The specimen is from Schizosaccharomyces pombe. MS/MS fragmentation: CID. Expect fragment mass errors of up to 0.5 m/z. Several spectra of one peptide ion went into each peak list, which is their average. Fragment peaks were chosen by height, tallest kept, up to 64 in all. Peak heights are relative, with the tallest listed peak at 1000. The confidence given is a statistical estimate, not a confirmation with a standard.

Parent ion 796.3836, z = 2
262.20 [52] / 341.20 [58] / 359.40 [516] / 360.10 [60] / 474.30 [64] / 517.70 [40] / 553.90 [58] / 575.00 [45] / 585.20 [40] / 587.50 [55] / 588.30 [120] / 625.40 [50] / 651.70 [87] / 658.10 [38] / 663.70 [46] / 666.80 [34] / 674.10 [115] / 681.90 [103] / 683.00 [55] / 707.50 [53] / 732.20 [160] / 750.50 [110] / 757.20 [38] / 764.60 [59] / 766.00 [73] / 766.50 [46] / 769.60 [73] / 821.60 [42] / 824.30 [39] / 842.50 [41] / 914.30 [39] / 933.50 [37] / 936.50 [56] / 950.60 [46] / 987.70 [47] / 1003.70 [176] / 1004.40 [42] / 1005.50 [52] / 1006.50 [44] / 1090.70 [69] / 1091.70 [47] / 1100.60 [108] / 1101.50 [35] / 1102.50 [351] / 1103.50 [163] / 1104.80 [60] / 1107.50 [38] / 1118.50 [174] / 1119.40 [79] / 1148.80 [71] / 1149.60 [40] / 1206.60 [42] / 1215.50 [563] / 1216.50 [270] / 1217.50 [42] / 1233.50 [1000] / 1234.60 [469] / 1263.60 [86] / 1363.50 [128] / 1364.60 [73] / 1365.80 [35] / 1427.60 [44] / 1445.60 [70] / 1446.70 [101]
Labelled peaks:
262.20 → y(2) +DK
359.40 → y(3) +P
474.30 → y(4) +D
750.50 → y(6) +YI
553.90 → y(9) 2+ +REA
842.50 → b(7)
1005.50 → b(8) +Y
1118.50 → b(9) +I
1233.50 → b(10) +D
1445.60 → b(12) +PD
341.20 → y(3)-H2O
625.40 → b(5)-NH3
824.30 → b(7)-H2O
1100.60 → b(9)-H2O
1215.50 → b(10)-H2O
1427.60 → b(12)-H2O
732.20 → y(12) 2+ or y(6)-H2O
1119.40 → b(9) 13C
1234.60 → b(10) 13C
Putative peptide: ELQDREAYIDPDK
Assignment confidence: 99%
Mods: none | Molecular formula: C68H106N18O26 | Monoisotopic mass: 1590.7526 Da | Intensity explained: 52% | From protein: Heat shock protein sti1 homolog (sti1, Q9USI5) | Residues: 386-398